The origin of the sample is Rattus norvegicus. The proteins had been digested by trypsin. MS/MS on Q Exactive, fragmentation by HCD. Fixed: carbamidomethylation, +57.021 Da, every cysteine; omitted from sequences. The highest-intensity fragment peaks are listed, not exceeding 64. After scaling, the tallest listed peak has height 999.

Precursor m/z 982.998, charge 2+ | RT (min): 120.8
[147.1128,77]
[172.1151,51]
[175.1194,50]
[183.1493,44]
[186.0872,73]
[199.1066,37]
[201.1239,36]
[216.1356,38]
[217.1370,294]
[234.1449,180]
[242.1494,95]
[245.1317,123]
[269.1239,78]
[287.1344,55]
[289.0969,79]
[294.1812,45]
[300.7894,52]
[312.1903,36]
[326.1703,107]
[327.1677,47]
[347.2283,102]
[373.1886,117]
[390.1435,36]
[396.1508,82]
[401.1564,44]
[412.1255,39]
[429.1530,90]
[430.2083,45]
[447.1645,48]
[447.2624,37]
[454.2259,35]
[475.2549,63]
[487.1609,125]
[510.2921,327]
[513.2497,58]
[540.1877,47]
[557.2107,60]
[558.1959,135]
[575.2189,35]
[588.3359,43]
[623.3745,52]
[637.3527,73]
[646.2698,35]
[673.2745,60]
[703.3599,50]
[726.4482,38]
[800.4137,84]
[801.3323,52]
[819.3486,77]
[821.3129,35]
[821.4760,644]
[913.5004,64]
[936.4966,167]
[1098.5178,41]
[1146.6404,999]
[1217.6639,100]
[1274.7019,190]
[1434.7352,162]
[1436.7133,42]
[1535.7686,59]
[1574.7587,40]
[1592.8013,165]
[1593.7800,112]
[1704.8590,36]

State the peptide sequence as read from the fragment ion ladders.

Precursor (2+) at m/z 982.998: neutral mass 1963.981 Da.

Reading from the C-terminal end, the y series starts at water plus a proton (19.018):
y1 147.1128: +128.0950 = K
y2 234.1449: +87.0321 = S
y3 347.2283: +113.0834 = L/I
y4 510.2921: +163.0638 = Y
y5 623.3745: +113.0824 = L/I
y7 821.4760: +198.1015 = a gap that may be P + T (this step gives no order)
y8 936.4966: +115.0206 = D
y10 1146.6404: +210.1438 = a gap that may be L/I + P (this step gives no order)
y11 1217.6639: +71.0235 = A
y12 1274.7019: +57.0380 = G
y13 1434.7352: +160.0333 = C(+57.02)
y14 1535.7686: +101.0334 = T
y15 1592.8013: +57.0327 = G
Remainder from the last y ion to MH+: 372.19 = a gap, not read here

The b series is read from the N-terminus and starts from a proton (1.007):
b2 245.1317: +244.1244 = a gap that may be F + P, or L/I + M (this step gives no order)
b3 373.1886: +128.0569 = Q
b4 430.2083: +57.0197 = G
b ion 819.3486: +389.1403 = a gap, not read here

From these steps alone: (244.1244 Da)QGTCGA(210.1438 Da)D(198.1015 Da)LYLSK. Read L as L or I.

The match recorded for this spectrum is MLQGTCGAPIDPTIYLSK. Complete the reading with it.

ML weighs 244.125, for the gap of 244.1244.
PI weighs 210.137, for the gap of 210.1438.
PT weighs 198.100, for the gap of 198.1015.
Peptide mass: 1963.975 Da (calculated).

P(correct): 0.99
Ion assignments:
mz,ion
1146.64,y10
821.48,y7
510.29,y4
217.14,a2
1274.70,y12
234.14,y2
936.50,y8
1592.80,y15
1434.74,y13
245.13,b2
373.19,b3
326.17,internal PID
347.23,y3
1217.66,y11
242.15,internal LQ
289.10,internal CGA
269.12,internal QGT-18
819.35,b8
147.11,y1
186.09,internal QG
637.35,internal PIDPTI
475.25,internal PTIY
673.27,b6-18
1535.77,y14
513.25,b5-18
287.13,internal QGT
623.37,y5
801.33,b8-18
447.16,internal QGTC
430.21,b4
294.18,internal PTI-18
588.34,internal PTIYL
216.14,y2-18
199.11,internal PT
390.14,internal TCGA
312.19,internal PTI
201.12,internal LS